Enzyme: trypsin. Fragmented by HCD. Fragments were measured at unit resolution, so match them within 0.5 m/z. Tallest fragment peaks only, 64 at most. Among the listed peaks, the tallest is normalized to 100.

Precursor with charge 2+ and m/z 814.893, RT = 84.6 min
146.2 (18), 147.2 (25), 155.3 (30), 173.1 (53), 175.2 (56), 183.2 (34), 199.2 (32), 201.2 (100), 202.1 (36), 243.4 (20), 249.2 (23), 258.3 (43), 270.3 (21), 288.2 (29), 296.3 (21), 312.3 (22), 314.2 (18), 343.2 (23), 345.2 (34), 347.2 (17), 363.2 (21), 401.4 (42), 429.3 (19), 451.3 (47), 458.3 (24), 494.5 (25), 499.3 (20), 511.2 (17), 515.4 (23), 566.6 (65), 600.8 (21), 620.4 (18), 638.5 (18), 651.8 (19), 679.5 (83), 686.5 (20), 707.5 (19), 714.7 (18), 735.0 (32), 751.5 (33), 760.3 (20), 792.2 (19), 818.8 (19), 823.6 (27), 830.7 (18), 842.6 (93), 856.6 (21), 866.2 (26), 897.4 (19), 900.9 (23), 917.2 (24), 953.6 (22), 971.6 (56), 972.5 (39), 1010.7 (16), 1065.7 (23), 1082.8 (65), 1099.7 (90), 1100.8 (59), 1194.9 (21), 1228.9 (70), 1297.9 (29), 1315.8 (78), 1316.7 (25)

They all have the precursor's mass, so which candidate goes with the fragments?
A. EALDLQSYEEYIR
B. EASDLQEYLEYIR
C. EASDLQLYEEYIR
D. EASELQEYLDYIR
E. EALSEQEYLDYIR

Option E, EALSEQEYLDYIR. Matched b and y ions by option: 9 for A, 6 for B, 5 for C, 10 for D and 14 for E.

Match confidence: 0.99
Fragment matches:
ion	m/z
a_2	173.1
y_1	175.2
b_2-H2O	183.2
b_2	201.2
y_2-H2O	270.3
y_2	288.2
b_3-H2O	296.3
b_3	314.2
b_4	401.4
y_3	451.3
y_4	566.6
y_5	679.5
y_6	842.6
y_7-H2O	953.6
y_7	971.6
y_7 13C	972.5
y_8	1099.7
y_8 13C	1100.8
y_9	1228.9
y_10	1315.8
y_10 13C	1316.7